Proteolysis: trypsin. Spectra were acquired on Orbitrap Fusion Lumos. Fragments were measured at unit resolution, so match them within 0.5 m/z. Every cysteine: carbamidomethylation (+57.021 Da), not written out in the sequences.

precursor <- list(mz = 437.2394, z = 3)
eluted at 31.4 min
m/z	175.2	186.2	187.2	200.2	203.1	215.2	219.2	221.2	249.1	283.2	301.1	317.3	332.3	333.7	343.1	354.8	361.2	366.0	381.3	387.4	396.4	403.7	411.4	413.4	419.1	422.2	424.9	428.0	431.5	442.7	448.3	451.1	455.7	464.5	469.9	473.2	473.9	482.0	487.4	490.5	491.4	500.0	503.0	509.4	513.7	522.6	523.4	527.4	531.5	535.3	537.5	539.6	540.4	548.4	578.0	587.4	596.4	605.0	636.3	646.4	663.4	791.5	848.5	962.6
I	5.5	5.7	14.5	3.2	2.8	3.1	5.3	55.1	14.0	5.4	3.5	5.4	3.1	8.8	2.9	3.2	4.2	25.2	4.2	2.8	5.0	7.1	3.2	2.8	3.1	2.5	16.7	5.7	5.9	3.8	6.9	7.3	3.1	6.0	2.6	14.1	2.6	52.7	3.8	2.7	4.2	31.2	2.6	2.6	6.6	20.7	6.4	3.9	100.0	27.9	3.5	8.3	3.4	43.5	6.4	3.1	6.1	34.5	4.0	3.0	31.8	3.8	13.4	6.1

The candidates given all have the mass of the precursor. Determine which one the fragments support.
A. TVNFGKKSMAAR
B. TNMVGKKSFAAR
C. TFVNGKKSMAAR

C.

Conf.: confident, 99%
Ion assignments: 531.5 (y10++), 221.2 (a2), 482.0 (y9++), 605.0 (y11++), 663.4 (y6), 535.3 (y5), 522.6 (y10-H2O++), 424.9 (y8++), 473.2 (y9-H2O++ or y9-NH3++), 249.1 (b2), 848.5 (y8), 448.3 (y4), 962.6 (y9), 175.2 (y1), 317.3 (y3), 396.4 (y7++), 791.5 (y7)